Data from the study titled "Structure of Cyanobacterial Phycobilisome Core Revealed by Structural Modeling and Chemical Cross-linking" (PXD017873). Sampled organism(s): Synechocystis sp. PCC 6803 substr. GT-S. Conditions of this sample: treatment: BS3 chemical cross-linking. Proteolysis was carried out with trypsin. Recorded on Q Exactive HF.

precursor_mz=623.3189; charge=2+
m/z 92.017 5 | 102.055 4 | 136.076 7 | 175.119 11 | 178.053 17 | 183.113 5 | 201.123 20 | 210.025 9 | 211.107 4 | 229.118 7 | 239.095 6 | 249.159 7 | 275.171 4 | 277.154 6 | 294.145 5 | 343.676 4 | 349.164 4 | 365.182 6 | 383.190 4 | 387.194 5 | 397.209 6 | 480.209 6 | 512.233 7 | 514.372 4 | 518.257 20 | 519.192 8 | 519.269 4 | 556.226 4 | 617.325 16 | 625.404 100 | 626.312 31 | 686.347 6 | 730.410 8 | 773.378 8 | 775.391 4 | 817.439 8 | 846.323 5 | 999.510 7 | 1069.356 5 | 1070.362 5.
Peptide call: EVTAS[Formyl]LVGADAGK
ID confidence: 45%
Close rivals: EVT[Formyl]ASLVGADAGK (confidence 45%)
The fragments leave the site open.
Protein: Allophycocyanin beta chain (apcB, Q01952) | Protein positions: 135-147 | Measured neutral mass: 1244.623 Da
Explained peaks under the best match: a(2) at 201.123, y(6) at 518.257, y(7) at 617.325, y(8) at 730.410, y(11)-18 at 999.510, b(2) at 229.118, y(3) at 275.171, b(2)-18 at 211.107, b(4)-18 at 383.190, a(1) at 102.055